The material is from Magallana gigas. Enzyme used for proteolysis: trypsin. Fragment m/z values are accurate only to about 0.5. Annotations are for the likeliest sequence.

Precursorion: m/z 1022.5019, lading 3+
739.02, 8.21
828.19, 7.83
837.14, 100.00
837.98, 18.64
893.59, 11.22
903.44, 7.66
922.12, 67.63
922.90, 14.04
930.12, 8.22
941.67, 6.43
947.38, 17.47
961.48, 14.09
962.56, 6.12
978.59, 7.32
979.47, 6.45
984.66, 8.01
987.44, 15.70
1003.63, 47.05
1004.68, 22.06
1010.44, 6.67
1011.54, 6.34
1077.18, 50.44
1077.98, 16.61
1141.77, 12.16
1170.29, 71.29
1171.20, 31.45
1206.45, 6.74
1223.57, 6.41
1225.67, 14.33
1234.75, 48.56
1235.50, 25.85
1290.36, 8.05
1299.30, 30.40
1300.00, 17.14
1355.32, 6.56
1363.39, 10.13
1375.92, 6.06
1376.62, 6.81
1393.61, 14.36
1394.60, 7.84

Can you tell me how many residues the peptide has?
It contains 27 residues.

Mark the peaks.
y8 (961.48); y13^2 (739.02); y15^2 +PV (837.14); y16^2 +I (893.59); y17^2 +G (922.12); y18^2 +Y (1003.63); y19^2 +F (1077.18); y20^2 +E (1141.77); y21^2 +G (1170.29); y22^2 +E (1234.75); y23^2 +E (1299.30); y24^2 +Q (1363.39); y25^3 +N (947.38); b10 (1223.57); b12 +GI (1393.61); y22-H2O^2 (1225.67); y23-H2O^2 (1290.36); b10-NH3 (1206.45); b12-NH3 (1376.62); b18-H2O^2 (987.44); y8 iso1 (962.56); b12 iso1 (1394.60)

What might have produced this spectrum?
LLNQEEGEFYGIPVTDDAIANMNDLRK
Reliability: very strong, 99%

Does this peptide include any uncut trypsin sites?
Count: 1. Location: after R26.

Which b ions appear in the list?
b10 and b12.

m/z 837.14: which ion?
The signal at m/z 837.14 is annotated y15^2: the last 15 residues (PVTDDAIANMNDLRK), charge 2+.

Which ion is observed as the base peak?
Ion: y15^2. m/z: 837.14. Corresponds to the last 15 residues (PVTDDAIANMNDLRK), charge 2+.